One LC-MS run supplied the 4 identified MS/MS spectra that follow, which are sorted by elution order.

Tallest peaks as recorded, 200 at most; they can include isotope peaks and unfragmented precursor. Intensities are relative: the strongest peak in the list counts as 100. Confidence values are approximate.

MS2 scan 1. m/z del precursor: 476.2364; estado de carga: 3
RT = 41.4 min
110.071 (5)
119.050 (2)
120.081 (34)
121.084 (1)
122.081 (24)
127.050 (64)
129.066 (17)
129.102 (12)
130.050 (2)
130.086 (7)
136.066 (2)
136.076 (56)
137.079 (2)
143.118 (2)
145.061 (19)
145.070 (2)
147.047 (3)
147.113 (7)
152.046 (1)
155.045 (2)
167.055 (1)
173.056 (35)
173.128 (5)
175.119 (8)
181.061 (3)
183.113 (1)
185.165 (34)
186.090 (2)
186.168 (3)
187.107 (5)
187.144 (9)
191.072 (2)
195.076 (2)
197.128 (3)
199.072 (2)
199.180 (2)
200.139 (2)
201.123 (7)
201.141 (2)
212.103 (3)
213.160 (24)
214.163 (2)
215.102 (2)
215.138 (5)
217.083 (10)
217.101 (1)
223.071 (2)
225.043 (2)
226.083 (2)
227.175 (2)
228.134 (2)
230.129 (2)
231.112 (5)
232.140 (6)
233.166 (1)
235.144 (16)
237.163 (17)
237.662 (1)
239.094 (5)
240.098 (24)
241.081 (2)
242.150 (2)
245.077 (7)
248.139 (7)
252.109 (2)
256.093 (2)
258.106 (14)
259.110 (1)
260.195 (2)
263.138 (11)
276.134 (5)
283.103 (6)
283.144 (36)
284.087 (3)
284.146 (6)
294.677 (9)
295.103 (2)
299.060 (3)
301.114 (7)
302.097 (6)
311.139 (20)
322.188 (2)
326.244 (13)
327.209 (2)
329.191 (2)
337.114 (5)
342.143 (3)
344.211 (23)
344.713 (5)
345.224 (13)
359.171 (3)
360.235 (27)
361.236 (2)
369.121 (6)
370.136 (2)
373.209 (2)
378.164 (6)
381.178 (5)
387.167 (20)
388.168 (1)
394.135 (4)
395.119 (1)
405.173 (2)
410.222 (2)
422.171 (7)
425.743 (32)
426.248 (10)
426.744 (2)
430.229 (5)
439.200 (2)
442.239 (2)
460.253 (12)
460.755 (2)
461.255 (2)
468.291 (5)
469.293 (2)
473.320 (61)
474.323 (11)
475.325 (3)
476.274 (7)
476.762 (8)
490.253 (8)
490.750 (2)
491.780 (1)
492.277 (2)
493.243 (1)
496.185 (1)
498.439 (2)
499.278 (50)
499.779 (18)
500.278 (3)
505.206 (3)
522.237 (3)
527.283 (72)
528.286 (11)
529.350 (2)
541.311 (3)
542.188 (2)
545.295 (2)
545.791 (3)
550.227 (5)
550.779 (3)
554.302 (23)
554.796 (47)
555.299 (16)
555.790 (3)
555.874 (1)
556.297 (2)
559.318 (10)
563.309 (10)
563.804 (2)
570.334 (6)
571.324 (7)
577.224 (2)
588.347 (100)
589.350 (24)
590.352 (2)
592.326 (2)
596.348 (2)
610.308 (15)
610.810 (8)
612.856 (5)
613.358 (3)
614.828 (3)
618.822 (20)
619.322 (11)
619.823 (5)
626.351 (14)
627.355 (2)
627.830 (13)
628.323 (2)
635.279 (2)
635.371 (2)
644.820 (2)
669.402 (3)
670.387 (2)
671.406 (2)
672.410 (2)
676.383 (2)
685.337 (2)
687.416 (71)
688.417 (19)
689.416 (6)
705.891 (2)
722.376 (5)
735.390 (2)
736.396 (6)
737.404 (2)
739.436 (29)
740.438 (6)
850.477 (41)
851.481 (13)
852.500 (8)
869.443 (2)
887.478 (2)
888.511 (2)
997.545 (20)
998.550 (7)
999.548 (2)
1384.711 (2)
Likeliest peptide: GDEQFYVDLGRK
ID confidence: secure, 99%
Peak labels: y1 = 147.113, y3 = 360.235, y4 = 473.320, y4++ = 237.163, y5 = 588.347, y5++ = 294.677, y6 = 687.416, y6++ = 344.211, y7 = 850.477, y7++ = 425.743, y8 = 997.545, y8++ = 499.278, y9++ = 563.309, y10++ = 627.830, y11++ = 685.337, b2 = 173.056, b3 = 302.097, b5 = 577.224, y1-H2O = 129.102, y1-NH3 = 130.086, y5-H2O = 570.334, y5-NH3 = 571.324, y6-H2O = 669.402, y6-NH3 = 670.387, y9-H2O++ = 554.302, y9-NH3++ = 554.796, y10-H2O++ = 618.822, b2-H2O = 155.045, b3-H2O = 284.087, a2 = 145.061, int(VD-CO) = 187.107, int(VD) = 215.102, int(DE-CO) = 217.083, int(YV-CO) = 235.144, int(DE) = 245.077, int(QF-CO) = 248.139, int(YV) = 263.138, int(QF) = 276.134, int(FY-CO) = 283.144, int(FY) = 311.139, int(YVD) = 378.164, int(QFY) = 439.200, int(DLGR) = 442.239, immonium F = 120.081, immonium Y = 136.076, immonium F isotope = 121.084, immonium Y isotope = 137.079, y4++ isotope = 237.662, int(FY-CO) isotope = 284.146, y6++ isotope = 344.713, y3 isotope = 361.236, y7++ isotope = 426.248, y4 isotope = 474.323, y4 2nd isotope = 475.325, y8++ isotope = 499.779, y8++ 2nd isotope = 500.278, y9-NH3++ isotope = 555.299, y5 isotope = 589.350, y5 2nd isotope = 590.352, y10-H2O++ isotope = 619.322, y10-H2O++ 2nd isotope = 619.823, y6 isotope = 688.417, y6 2nd isotope = 689.416, y7 isotope = 851.481, y8 isotope = 998.550, y8 2nd isotope = 999.548

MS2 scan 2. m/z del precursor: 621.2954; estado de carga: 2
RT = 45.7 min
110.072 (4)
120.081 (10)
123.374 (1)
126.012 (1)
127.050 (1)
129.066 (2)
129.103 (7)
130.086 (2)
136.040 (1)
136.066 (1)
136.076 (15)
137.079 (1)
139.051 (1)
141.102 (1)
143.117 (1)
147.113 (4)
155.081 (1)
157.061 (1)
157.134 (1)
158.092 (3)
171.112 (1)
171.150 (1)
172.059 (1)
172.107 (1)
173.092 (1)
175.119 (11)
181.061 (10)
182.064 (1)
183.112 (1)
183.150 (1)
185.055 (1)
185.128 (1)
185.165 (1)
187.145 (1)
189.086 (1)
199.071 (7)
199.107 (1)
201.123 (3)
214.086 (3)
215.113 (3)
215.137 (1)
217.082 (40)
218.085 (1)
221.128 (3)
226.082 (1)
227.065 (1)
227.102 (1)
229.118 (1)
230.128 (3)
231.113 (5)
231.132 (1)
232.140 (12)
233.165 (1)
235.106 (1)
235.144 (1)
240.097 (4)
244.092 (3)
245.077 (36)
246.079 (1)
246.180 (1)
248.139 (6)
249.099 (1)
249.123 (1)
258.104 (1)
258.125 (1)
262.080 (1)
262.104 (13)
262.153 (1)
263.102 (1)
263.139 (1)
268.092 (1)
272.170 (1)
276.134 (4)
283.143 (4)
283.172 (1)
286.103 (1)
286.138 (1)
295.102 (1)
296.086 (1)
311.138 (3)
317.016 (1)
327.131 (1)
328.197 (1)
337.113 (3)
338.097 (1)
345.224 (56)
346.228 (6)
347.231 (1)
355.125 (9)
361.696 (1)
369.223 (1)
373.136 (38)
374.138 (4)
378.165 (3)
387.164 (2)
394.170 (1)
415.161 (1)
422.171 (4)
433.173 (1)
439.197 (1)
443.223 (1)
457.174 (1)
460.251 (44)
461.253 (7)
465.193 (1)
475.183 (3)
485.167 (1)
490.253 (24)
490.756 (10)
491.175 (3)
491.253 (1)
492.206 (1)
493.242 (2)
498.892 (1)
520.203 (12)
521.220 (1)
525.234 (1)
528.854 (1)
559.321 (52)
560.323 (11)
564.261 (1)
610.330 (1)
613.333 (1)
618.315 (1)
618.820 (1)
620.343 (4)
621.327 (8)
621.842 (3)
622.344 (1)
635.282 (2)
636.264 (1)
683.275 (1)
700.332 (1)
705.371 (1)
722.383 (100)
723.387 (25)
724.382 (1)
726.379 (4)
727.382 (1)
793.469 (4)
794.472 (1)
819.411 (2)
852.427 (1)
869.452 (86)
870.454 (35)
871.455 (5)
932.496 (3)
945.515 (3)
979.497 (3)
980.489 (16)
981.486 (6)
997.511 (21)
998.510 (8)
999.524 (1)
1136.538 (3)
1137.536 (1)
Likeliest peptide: DEQFYVDLGR
ID confidence: secure, 99%
Peak labels: y1 = 175.119, y2 = 232.140, y3 = 345.224, y4 = 460.251, y5 = 559.321, y6 = 722.383, y6++ = 361.696, y7 = 869.452, y8 = 997.511, b2 = 245.077, b3 = 373.136, b4 = 520.203, y1-NH3 = 158.092, y2-NH3 = 215.113, y3-NH3 = 328.197, y4-NH3 = 443.223, y7-NH3 = 852.427, y8-H2O = 979.497, y8-NH3 = 980.489, y8-H2O++ = 490.253, b2-H2O = 227.065, b3-H2O = 355.125, a2 = 217.082, a4 = 492.206, int(LG-CO) = 143.117, int(LG) = 171.112, int(DL-CO) = 201.123, int(DL) = 229.118, int(YV-CO) = 235.144, int(QF-CO) = 248.139, int(YV) = 263.139, int(QF) = 276.134, int(FY-CO) = 283.143, int(DLG) = 286.138, int(FY) = 311.138, int(YVD) = 378.165, int(QFY) = 439.197, int(YVDL) = 491.253, int(FYVD) = 525.234, immonium F = 120.081, immonium Y = 136.076, immonium Y isotope = 137.079, a2 isotope = 218.085, b2 isotope = 246.079, y3 isotope = 346.228, y3 2nd isotope = 347.231, b3 isotope = 374.138, y4 isotope = 461.253, y8-H2O++ isotope = 490.756, y5 isotope = 560.323, y6 isotope = 723.387, y7 isotope = 870.454, y7 2nd isotope = 871.455, y8-NH3 isotope = 981.486, y8 isotope = 998.510

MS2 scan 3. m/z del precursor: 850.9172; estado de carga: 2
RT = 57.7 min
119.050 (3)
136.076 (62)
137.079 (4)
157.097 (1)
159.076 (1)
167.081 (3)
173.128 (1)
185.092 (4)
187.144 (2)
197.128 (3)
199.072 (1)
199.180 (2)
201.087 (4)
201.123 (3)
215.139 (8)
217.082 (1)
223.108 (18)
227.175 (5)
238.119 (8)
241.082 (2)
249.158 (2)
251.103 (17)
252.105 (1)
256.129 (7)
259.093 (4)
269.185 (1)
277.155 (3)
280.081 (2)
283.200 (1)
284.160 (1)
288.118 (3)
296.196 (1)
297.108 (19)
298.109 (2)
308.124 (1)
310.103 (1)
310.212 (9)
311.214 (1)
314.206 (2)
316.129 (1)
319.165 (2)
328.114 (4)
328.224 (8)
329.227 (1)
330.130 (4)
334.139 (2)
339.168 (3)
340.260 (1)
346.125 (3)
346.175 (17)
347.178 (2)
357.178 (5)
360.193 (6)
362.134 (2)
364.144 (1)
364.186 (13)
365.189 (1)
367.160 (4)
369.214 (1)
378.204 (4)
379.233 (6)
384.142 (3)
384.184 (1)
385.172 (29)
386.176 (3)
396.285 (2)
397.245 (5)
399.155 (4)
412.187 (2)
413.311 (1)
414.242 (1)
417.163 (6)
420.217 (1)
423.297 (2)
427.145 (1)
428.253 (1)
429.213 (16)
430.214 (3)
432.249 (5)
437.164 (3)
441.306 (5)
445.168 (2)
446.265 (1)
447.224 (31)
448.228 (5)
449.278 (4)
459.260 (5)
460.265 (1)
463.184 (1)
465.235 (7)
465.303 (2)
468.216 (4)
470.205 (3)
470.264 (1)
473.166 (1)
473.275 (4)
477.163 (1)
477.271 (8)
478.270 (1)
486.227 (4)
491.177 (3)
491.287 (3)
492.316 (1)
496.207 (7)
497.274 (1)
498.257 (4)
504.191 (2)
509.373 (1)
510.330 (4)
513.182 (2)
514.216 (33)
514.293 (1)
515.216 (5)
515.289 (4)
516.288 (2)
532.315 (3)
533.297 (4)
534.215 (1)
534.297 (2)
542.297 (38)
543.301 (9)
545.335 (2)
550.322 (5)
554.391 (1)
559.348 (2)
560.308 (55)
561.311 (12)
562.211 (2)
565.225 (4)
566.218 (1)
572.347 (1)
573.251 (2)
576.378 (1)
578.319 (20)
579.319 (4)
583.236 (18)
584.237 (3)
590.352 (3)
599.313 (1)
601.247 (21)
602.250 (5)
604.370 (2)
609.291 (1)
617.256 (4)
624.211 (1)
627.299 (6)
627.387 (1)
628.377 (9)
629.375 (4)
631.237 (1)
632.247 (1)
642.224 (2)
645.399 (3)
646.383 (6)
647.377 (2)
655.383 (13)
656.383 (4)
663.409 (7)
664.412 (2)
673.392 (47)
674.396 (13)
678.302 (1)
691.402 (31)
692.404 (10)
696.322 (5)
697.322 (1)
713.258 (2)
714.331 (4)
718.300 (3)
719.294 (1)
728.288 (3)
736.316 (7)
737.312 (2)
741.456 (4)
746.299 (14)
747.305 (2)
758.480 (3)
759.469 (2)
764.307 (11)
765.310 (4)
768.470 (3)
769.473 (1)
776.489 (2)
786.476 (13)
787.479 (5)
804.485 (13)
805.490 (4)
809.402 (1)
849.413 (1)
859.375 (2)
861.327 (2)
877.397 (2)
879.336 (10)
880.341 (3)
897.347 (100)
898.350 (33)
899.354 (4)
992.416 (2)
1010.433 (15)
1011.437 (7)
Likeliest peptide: ISYLTLLPSAEESYD
ID confidence: secure, 99%
Peak labels: y2 = 297.108, y3 = 384.142, y4 = 513.182, y5 = 642.224, y6 = 713.258, y8 = 897.347, y9 = 1010.433, b2 = 201.123, b3 = 364.186, b4 = 477.271, b5 = 578.319, b6 = 691.402, b7 = 804.485, y5-H2O = 624.211, y8-H2O = 879.336, y9-H2O = 992.416, b3-H2O = 346.175, b4-H2O = 459.260, b5-H2O = 560.308, b6-H2O = 673.392, b7-H2O = 786.476, a2 = 173.128, a4 = 449.278, a5 = 550.322, a6 = 663.409, a7 = 776.489, int(PS-CO) = 157.097, int(SA) = 159.076, int(PS-H2O) = 167.081, int(PS) = 185.092, int(LT-CO) = 187.144, int(LT-H2O) = 197.128, int(ES-H2O) = 199.072, int(LL-CO) = 199.180, int(AE) = 201.087, int(LT) = 215.139, int(ES) = 217.082, int(SY-CO) = 223.108, int(LL) = 227.175, int(PSA-H2O) = 238.119, int(EE-H2O) = 241.082, int(YL-CO) = 249.158, int(SY) = 251.103, int(PSA) = 256.129, int(EE) = 259.093, int(YL) = 277.155, int(SAE) = 288.118, int(LTL-H2O) = 310.212, int(EES-H2O) = 328.114, int(LTL) = 328.224, int(AEE) = 330.130, int(EES) = 346.125, int(YLT-H2O) = 360.193, int(LPSA) = 369.214, int(YLT) = 378.204, int(PSAE) = 385.172, int(SAEE) = 417.163, int(LTLL) = 441.306, int(SYLT) = 465.235, int(YLTL) = 491.287, int(PSAEE) = 514.216, int(PSAEES) = 601.247, immonium Y = 136.076, immonium Y isotope = 137.079, int(SY) isotope = 252.105, y2 isotope = 298.109, int(LTL-H2O) isotope = 311.214, int(LTL) isotope = 329.227, b3-H2O isotope = 347.178, b3 isotope = 365.189, int(PSAE) isotope = 386.176, b4-H2O isotope = 460.265, b4 isotope = 478.270, int(PSAEE) isotope = 515.216, b5-H2O isotope = 561.311, b5 isotope = 579.319, int(PSAEES) isotope = 602.250, a6 isotope = 664.412, b6-H2O isotope = 674.396, b6 isotope = 692.404, b7-H2O isotope = 787.479, b7 isotope = 805.490, y8-H2O isotope = 880.341, y8 isotope = 898.350, y8 2nd isotope = 899.354, y9 isotope = 1011.437

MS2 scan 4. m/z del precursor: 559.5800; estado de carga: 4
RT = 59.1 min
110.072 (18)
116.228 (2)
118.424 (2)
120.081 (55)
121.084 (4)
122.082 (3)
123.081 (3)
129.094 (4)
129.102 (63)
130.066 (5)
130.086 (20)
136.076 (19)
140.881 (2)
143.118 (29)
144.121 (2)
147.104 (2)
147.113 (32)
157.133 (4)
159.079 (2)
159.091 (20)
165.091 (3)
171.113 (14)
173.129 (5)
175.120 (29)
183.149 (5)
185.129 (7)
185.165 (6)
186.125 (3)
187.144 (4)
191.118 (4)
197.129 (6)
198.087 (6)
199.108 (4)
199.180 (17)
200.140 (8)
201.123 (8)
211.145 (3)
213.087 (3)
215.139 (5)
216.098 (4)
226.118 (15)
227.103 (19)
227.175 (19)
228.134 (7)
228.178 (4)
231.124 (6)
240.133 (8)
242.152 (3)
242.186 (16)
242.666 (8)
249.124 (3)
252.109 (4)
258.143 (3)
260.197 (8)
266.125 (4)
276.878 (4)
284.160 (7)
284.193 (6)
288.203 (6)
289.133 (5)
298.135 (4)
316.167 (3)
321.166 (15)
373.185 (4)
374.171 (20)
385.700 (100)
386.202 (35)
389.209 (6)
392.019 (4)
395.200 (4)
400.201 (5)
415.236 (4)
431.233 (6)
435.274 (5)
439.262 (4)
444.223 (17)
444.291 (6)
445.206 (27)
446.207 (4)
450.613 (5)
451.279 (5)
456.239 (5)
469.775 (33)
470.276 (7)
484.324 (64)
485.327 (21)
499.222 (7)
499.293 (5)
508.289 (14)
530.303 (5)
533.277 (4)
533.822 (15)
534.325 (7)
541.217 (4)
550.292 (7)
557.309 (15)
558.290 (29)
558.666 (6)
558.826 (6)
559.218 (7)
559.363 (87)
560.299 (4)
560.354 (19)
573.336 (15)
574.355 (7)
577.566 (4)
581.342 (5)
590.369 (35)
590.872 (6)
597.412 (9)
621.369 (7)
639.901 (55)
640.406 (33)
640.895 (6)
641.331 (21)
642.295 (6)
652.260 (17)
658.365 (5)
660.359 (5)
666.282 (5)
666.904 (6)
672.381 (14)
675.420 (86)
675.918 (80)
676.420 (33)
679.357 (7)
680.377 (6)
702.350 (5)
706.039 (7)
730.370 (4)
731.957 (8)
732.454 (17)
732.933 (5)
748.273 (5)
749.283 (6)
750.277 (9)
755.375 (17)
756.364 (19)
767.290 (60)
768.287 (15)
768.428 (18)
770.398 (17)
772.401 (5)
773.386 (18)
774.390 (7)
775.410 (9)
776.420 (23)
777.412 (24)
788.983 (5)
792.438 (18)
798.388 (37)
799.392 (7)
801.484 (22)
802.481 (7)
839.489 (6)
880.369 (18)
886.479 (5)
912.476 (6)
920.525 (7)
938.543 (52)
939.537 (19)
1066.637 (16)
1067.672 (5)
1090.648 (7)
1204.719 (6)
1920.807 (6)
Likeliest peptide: PQ[Deamidated]FALTNIAVLKHNLNSLIK
ID confidence: probable, 90%
Peak labels: y1 = 147.113, y2 = 260.197, y3++ = 187.144, y5 = 574.355, y7 = 801.484, y8 = 938.543, y8++ = 469.775, y9 = 1066.637, y9++ = 533.822, y10++ = 590.369, y11++ = 639.901, y12++ = 675.420, y12+++ = 450.613, y13++ = 731.957, y14++ = 788.983, b2 = 227.103, b3 = 374.171, b4 = 445.206, b7 = 773.386, b8 = 886.479, y1-H2O = 129.102, y1-NH3 = 130.086, y2-H2O = 242.186, y8-H2O = 920.525, y12-NH3++ = 666.904, b6-H2O = 641.331, b7-H2O = 755.375, b7-NH3 = 756.364, a2 = 199.108, immonium H = 110.072, immonium F = 120.081, immonium F isotope = 121.084, b4 isotope = 446.207, y8++ isotope = 470.276, y9++ isotope = 534.325, y10++ isotope = 590.872, y11++ isotope = 640.406, y12++ isotope = 675.918, y12++ 2nd isotope = 676.420, b7 isotope = 774.390, y7 isotope = 802.481

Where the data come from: The sample derives from Homo sapiens. MS2 fragmentation method: HCD.